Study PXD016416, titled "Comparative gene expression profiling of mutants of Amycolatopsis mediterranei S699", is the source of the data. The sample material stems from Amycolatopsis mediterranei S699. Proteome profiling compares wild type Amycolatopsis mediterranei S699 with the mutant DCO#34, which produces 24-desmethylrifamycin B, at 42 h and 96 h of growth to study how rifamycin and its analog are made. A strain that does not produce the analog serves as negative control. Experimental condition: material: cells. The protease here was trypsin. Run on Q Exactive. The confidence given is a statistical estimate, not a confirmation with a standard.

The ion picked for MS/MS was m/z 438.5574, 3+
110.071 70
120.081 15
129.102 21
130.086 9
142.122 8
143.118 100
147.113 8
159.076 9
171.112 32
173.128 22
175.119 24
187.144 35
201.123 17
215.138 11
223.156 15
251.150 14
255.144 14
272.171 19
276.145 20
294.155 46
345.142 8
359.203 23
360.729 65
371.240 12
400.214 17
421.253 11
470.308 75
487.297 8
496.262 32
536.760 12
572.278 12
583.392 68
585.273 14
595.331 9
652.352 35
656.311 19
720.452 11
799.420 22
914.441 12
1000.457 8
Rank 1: AVAGTDFGVHSPR
Chance of being right: 99%
Monoisotopic mass: 1312.6524 Da; Mass error: -1.5 ppm; Intensity explained: 52%; Bonds covered: 10 of 12; Measured neutral mass: 1312.650 Da; Residues whose order the peaks leave open: A1-V2, G4-T5
Peak annotations:
* 110.071 = Imm-H
* 120.081 = Imm-F
* 143.118 = a2
* 159.076 = int. GT
* 171.112 = b2
* 175.119 = y1
* 255.144 = y2-NH3
* 272.171 = y2
* 294.155 = int. GVH
* 345.142 = int. AGTD
* 359.203 = y3
* 400.214 = b5
* 496.262 = y4
* 536.760 = y10^2
* 572.278 = y11^2
* 595.331 = y5
* 652.352 = y6
* 799.420 = y7
* 914.441 = y8